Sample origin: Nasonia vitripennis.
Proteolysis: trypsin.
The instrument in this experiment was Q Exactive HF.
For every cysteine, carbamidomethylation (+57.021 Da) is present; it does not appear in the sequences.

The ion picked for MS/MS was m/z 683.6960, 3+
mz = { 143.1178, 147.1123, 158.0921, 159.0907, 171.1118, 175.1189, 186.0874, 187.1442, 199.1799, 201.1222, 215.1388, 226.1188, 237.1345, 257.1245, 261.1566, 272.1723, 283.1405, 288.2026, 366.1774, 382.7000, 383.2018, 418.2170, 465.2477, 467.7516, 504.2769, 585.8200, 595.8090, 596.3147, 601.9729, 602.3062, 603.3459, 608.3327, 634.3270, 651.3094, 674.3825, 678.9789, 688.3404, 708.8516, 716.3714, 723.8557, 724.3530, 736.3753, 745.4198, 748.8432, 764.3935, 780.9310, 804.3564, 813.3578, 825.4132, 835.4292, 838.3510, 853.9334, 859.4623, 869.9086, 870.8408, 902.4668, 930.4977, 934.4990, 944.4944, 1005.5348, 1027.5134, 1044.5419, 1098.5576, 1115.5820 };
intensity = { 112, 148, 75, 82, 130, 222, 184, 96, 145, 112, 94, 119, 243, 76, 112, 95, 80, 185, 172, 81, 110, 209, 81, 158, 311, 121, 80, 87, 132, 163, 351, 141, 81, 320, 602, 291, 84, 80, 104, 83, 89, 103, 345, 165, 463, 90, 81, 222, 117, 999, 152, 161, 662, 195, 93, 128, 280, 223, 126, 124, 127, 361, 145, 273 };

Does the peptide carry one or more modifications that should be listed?
The answer is no.

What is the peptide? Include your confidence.
1. VHEVADIAVANANAAVSELR, probability 0.99

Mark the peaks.
int VA-28: 143.1178
y1-17: 158.0921
int VA: 171.1118
y1: 175.1189
int AN: 186.0874
b2: 237.1345
int ANA: 257.1245
y2: 288.2026
b3: 366.1774
b7^2: 382.7000
b8^2: 418.2170
b4: 465.2477
b9^2: 467.7516
y4: 504.2769
b12^2: 595.8090
b12^2 M+1: 596.3147
y5: 603.3459
b6: 651.3094
y6: 674.3825
y7: 745.4198
b7: 764.3935
b8: 835.4292
y8: 859.4623
y9: 930.4977
b9: 934.4990
b10: 1005.5348
y10-17: 1027.5134
y10: 1044.5419
y11-17: 1098.5576
y11: 1115.5820

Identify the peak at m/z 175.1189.
Ion: y1. m/z: 175.1189. Corresponds to the last residue (R), charge 1+.

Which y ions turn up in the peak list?
y1, y2, y4, y5, y6, y7, y8, y9, y10 and y11.

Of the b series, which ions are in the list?
b2, b3, b4, b6, b7, b8, b9, b10 and b12.